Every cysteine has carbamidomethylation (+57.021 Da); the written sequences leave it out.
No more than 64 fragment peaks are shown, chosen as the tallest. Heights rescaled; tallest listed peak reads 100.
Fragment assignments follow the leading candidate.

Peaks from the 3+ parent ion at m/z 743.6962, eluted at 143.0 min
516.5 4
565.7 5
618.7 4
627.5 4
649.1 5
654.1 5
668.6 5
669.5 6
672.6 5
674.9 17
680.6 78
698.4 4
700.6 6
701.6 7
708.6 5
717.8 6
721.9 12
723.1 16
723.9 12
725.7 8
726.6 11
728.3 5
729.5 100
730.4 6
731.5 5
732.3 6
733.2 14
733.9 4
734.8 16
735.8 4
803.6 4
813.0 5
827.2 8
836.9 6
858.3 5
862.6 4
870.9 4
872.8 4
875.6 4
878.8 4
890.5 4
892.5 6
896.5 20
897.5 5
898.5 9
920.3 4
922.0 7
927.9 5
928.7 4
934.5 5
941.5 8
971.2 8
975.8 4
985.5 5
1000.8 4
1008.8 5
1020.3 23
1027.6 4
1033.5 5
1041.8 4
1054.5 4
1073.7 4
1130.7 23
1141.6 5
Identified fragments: 698.4 (y6), 941.5 (y8 +NE), 1054.5 (y9 +L), 1141.6 (y10 +S), 971.2 (y18^2+), 1020.3 (y19^2+ +P), 680.6 (y19^3+)
Shortlist:
* (+43.01)-FPFAANGRALSLNETDGFMK, 90%
Chemical formula: C99H149N27O30S | Calculated monoisotopic mass: 2228.0684 Da | Bonds covered: 6 of 19 | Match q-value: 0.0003 | Protein match: Dihydrolipoyl dehydrogenase (pdhD, P21880) | Residues: 381-400 | Precursor neutral mass: 2228.067 Da

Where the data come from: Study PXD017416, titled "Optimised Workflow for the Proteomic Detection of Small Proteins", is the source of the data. Origin (species): Bacillus subtilis subsp. subtilis str. 168. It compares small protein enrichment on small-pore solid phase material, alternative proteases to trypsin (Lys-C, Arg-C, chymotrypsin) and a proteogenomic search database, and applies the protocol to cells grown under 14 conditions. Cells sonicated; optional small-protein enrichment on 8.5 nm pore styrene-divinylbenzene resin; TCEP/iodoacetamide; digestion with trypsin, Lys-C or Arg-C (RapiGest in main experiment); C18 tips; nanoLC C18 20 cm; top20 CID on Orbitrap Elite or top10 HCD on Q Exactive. Experimental condition: strain: 168 trp+; material: cells; extract: Lys-C digest; method: LTQ Orbitrap Elite, CID. Proteolysis: trypsin. Ion dissociation was performed by CID. The fragment scans are low resolution (about ±0.5 m/z).